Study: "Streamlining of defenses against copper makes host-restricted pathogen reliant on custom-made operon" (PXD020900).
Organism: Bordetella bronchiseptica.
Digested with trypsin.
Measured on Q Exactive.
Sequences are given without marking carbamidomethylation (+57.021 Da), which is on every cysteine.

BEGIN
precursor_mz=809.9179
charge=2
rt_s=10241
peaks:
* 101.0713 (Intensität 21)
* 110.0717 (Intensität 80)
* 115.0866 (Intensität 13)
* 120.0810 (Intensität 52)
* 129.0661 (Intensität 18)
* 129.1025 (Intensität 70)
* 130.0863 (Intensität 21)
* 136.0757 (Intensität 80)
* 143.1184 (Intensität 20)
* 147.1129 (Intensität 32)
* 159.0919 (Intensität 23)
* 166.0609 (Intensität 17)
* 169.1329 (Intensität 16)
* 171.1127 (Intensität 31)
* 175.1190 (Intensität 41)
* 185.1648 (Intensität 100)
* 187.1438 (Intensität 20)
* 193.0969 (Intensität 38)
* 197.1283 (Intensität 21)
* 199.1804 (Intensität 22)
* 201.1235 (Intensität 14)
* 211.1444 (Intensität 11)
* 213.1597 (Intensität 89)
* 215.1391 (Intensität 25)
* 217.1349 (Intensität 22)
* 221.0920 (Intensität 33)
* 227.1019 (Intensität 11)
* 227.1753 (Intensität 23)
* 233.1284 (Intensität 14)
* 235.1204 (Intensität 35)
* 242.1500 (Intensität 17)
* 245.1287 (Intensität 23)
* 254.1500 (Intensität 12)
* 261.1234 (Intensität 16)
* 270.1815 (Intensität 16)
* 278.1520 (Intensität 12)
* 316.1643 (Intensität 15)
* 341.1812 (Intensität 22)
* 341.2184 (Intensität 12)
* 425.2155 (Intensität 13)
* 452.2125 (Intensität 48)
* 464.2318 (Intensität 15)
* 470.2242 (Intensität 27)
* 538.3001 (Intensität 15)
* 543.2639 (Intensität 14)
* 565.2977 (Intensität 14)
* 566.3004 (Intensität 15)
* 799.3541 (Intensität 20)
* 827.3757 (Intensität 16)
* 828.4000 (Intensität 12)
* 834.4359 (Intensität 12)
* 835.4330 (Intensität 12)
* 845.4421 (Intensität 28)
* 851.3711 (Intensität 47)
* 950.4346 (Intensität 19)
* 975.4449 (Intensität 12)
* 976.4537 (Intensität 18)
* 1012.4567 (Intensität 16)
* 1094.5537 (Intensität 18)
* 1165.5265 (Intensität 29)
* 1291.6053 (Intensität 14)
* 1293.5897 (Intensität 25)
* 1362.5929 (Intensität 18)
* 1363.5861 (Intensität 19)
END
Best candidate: IVLGAGGTVGSQDWMK (prob. 99%)
Modified residues: none; Calculated monoisotopic mass: 1617.8185 Da; Explained intensity: 34%; Protein: Tripartite tricarboxylate transporter family receptor (L490_4842, A0ABR4RGK2); Location: 159-174; Protein's organism: Bordetella bronchiseptica; Observed mass: 1617.821 Da; Order not fixed by the main ion series: I1-V2, G4-A5, G6-T8, G10-D13
Ion assignments:
* 101.0713 = immonium Q
* 129.1025 = y1-H2O
* 130.0863 = y1-NH3
* 147.1129 = y1
* 159.0919 = immonium W
* 185.1648 = a2
* 213.1597 = b2
* 242.1500 = int. LGA
* 261.1234 = y2-NH3
* 270.1815 = int. VLG
* 278.1520 = y2
* 341.2184 = int. VLGA
* 464.2318 = y3
* 851.3711 = y7
* 950.4346 = y8
* 1165.5265 = y11
* 1293.5897 = y13